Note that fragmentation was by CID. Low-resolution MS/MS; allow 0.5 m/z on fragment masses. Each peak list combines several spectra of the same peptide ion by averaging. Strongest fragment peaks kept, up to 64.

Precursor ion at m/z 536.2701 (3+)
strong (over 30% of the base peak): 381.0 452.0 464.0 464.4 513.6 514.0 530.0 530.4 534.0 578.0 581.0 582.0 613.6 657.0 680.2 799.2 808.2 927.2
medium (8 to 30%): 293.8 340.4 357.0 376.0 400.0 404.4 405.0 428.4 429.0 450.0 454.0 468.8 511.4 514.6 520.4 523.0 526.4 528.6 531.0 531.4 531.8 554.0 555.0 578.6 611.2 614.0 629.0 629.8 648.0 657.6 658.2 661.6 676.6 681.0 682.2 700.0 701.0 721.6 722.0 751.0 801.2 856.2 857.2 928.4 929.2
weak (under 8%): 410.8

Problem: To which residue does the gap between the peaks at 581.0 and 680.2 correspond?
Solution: Gap 99.2: valine (V), residue mass 99.1.

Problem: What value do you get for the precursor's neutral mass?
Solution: Subtract 1.00728 from the m/z and multiply the result by 3: 1605.788 Da.

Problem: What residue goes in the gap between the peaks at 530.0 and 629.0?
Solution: The spacing of 99.0 matches valine (V), whose residue mass is 99.1.

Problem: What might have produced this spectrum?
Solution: DPTESVAVGAVEASFK - 0.99

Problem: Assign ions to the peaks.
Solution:
581.0 y5
530.0 b5
513.6 b11^2
464.0 b10^2
680.2 y6
530.4 prec-18^3
613.6 b13^2
927.2 b10
381.0 y3
808.2 y8
582.0 y5 isotope
799.2 b8
452.0 y4
578.0 b12^2
657.0 b14^2
856.2 b9
454.0 y9^2
405.0 y8^2
400.0 b8^2
376.0 y7^2
857.2 b9 isotope
629.0 b6